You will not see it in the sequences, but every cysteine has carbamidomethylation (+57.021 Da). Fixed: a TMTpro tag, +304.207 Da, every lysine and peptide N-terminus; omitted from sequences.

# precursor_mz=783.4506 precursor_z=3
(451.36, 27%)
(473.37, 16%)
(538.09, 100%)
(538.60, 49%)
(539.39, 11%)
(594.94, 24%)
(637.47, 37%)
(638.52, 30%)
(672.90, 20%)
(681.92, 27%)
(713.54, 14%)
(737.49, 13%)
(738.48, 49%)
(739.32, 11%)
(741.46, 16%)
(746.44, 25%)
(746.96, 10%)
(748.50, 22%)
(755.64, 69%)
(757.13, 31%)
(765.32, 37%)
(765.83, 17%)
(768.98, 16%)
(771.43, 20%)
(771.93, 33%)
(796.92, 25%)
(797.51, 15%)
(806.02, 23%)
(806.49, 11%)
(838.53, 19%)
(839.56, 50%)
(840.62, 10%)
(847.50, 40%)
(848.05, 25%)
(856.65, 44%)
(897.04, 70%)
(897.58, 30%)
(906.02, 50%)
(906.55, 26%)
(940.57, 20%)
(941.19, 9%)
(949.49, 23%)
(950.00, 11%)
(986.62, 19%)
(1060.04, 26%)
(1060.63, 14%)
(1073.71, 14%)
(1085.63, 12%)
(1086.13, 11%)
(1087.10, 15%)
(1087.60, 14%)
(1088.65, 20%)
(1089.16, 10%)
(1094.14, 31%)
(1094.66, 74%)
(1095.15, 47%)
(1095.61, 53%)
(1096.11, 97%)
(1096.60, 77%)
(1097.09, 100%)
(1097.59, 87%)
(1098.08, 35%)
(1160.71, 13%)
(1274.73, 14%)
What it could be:
1) KAHENSSFTTVSK, probability 99%
Mods: only the fixed ones; Formula: C85[13C]21H173N21[15N]6O31; Calculated monoisotopic mass: 2347.3317 Da; Matched intensity: 33%; Bond coverage: 11 of 12; Species: Streptomyces formicae; Residues the ladder does not order: A2-H3
Fragment assignments: 451.36 -> y1; 473.37 -> b3^2; 594.94 -> b5^2; 637.47 -> y3; 672.90 -> b7-H2O^2; 681.92 -> b7^2; 737.49 -> b1; 738.48 -> y4; 739.32 -> y4+i; 746.44 -> b8-H2O^2; 755.64 -> b8^2; 806.02 -> b9^2; 839.56 -> y5; 840.62 -> y5+i; 856.65 -> b10^2; 897.04 -> b11-H2O^2; 906.02 -> b11^2; 940.57 -> b12-H2O^2; 949.49 -> b12^2; 986.62 -> y6; 1073.71 -> y7; 1160.71 -> y8; 1274.73 -> y9

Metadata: Biological source: Streptomyces formicae. Experimental condition: material: whole-cell biomass; medium: SFM agar; time: 5 days growth. Proteins were cut into peptides with trypsin. Precursors were fragmented using CID; instrument: Orbitrap Eclipse. Low-resolution MS/MS; allow 0.5 m/z on fragment masses.